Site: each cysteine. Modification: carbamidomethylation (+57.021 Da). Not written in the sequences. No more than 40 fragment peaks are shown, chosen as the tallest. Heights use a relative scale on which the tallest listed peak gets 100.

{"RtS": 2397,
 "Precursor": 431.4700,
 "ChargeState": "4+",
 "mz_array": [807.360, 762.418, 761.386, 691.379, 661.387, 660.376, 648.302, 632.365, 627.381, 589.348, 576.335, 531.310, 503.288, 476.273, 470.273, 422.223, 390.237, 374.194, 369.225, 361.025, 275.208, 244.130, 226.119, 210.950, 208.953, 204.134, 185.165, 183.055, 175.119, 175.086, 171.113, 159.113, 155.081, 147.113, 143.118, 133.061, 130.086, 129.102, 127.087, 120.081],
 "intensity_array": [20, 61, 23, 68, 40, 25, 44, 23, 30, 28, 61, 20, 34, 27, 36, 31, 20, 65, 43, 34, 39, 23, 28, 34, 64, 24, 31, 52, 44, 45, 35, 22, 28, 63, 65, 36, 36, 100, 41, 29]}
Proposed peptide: GPGLHGCQPGSVSVDKK
Conf.: 0.90
Competing matches: nothing close
Chemical formula: C72H119N23O24S; Error: -0.6 ppm; Bond coverage: 6 of 16; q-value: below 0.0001; From protein: E3 ubiquitin-protein ligase TRIM56 (Trim56, Q80VI1); Position in protein: 652-668; Taxon: Mus musculus; Neutral mass: 1721.851 Da
Peak identities: 147.113 (y(1)) | 275.208 (y(2)) | 390.237 (y(3)) | 576.335 (y(5)) | 155.081 (b(2)) | 807.360 (b(8)) | 129.102 (y(1)-H2O) | 130.086 (y(1)-NH3) | 127.087 (a(2))

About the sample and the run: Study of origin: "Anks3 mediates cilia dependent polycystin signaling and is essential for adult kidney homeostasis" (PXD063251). The origin of the sample is Mus musculus. The sample: strain: Pkd1 flox/flox; Pax8rtTA; TetOCre; material: primary kidney cell culture; extract: anti-Anks3 immunoprecipitate, 75 kDa gel band. Peptides were generated by digestion with trypsin. Acquisition instrument: Q Exactive Plus.